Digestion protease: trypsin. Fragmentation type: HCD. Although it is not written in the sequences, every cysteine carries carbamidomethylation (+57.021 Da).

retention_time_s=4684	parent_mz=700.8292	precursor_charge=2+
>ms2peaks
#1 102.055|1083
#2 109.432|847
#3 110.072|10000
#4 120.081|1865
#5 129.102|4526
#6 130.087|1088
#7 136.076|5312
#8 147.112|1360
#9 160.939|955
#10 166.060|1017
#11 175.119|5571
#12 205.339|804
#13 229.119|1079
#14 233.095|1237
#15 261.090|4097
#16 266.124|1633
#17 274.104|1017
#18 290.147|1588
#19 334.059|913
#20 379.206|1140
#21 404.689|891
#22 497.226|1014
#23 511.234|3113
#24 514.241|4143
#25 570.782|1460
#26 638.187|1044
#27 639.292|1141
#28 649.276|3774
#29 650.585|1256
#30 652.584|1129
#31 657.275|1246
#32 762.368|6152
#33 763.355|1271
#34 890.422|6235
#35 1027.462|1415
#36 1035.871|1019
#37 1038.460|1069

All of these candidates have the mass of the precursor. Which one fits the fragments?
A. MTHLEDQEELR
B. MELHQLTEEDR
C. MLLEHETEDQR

B fits best. Ion types: b and y; matched: 2 for A, 11 for B and 1 for C.

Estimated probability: 0.99
Marked peaks:
- 175.119: y1
- 290.147: y2
- 649.276: y5
- 762.368: y6
- 890.422: y7
- 1027.462: y8
- 514.241: y8^2
- 570.782: y9^2
- 261.090: b2
- 511.234: b4
- 639.292: b5
- 233.095: a2
- 266.124: internal HQ
- 379.206: internal LHQ
- 102.055: Imm-E
- 110.072: Imm-H